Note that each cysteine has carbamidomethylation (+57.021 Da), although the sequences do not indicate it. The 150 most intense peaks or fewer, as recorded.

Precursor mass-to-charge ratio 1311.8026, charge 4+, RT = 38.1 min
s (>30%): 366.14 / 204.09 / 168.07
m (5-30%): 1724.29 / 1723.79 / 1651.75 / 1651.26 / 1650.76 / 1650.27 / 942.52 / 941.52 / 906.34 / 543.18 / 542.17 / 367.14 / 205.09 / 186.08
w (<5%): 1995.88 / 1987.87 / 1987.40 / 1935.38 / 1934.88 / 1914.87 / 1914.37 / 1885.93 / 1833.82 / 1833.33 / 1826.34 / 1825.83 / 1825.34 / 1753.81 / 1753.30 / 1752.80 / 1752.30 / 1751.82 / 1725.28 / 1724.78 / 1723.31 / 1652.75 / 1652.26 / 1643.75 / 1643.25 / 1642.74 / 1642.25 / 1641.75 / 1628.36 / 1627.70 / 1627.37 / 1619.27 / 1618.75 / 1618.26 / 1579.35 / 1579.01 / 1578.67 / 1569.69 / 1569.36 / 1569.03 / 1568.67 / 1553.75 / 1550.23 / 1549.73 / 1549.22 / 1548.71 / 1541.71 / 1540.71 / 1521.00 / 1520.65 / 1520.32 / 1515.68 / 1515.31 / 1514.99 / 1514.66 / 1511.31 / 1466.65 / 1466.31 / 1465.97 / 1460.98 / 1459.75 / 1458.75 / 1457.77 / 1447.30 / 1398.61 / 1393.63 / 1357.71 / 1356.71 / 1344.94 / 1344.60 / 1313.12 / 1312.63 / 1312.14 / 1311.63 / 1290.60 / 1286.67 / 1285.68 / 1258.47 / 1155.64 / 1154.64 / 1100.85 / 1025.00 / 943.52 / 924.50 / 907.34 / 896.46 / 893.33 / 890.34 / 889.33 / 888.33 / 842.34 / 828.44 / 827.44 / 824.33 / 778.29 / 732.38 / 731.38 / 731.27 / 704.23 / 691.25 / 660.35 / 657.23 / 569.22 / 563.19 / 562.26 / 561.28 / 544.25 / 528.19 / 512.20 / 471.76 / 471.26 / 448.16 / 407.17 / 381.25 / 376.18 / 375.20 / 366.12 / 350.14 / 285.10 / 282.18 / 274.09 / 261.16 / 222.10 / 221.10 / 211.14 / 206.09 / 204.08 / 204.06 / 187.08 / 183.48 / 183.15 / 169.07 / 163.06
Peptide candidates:
  M(+15.99)HYDQSQPPYYNVTAMNVPIAVWNGGK plus an N-glycan near 2148 Da; its composition is open [90%]
Neutral mass: 5243.181 Da
Peaks accounted for: 261.16 y3, 375.20 y4, 561.28 y5, 660.35 y6, 731.38 y7, 941.52 y9, 471.26 y9++, 1154.64 y11, 1285.68 y12, 285.10 b2, 448.16 b3, 563.19 b4, 691.25 b5, 778.29 b6, 906.34 b7, 827.44 y8-NH3, 924.50 y9-NH3, 221.10 b2-CH4SO, 842.34 b7-CH4SO, 888.33 b7-H2O, 168.07 HexNAc-2H2O, 186.08 HexNAc-H2O, 204.09 HexNAc, 274.09 NeuAc-H2O, 366.14 HexHexNAc, 512.20 HexHexNAcFuc, 528.19 Hex2HexNAc, 657.23 HexHexNAcNeuAc, 1548.71 Y0++, 1650.27 Y1++, 183.15 internal PI-CO, 211.14 internal PI, 282.18 internal PIA, 381.25 internal VPIA, 169.07 HexNAc-2H2O isotope, 187.08 HexNAc-H2O isotope, 205.09 HexNAc isotope, 206.09 HexNAc 2nd isotope, 367.14 HexHexNAc isotope, 471.76 y9++ isotope, 732.38 y7 isotope, 828.44 y8-NH3 isotope, 889.33 b7-H2O isotope, 907.34 b7 isotope, 942.52 y9 isotope, 943.52 y9 2nd isotope, 1155.64 y11 isotope, 1549.22 Y0++ isotope, 1549.73 Y0++ 2nd isotope, 1550.23 Y0++ 3rd isotope, 1650.76 Y1++ isotope, 1651.26 Y1++ 2nd isotope, 1651.75 Y1++ 3rd isotope

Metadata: Digested with trypsin. Fragment ions were generated by HCD.